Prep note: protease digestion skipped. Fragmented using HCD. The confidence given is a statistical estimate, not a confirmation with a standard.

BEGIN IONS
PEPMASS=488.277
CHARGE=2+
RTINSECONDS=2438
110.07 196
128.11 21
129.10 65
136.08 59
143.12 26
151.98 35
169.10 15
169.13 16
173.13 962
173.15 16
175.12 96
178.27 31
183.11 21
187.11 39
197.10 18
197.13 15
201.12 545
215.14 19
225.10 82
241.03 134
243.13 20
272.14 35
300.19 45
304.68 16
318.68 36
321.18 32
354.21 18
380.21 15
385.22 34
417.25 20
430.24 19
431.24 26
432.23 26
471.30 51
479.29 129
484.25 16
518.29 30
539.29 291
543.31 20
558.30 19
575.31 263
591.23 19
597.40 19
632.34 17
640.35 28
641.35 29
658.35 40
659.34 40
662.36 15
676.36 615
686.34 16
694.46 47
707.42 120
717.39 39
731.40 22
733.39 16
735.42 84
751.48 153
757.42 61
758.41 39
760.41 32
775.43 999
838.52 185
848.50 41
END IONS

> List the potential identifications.
TVVTGTLER (0.99)

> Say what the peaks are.
173.13 -> a2+, 175.12 -> y1+, 183.11 -> b2-H2O+, 197.13 -> int TL-H2O, 201.12 -> b2+, 215.14 -> int TL, 243.13 -> int LE, 300.19 -> b3+, 417.25 -> y3+, 518.29 -> y4+, 575.31 -> y5+, 658.35 -> y6-H2O+, 676.36 -> y6+, 757.42 -> y7-H2O+, 758.41 -> y7-NH3+, 775.43 -> y7+

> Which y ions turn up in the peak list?
y1, y3, y4, y5, y6 and y7.

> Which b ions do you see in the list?
b2 and b3.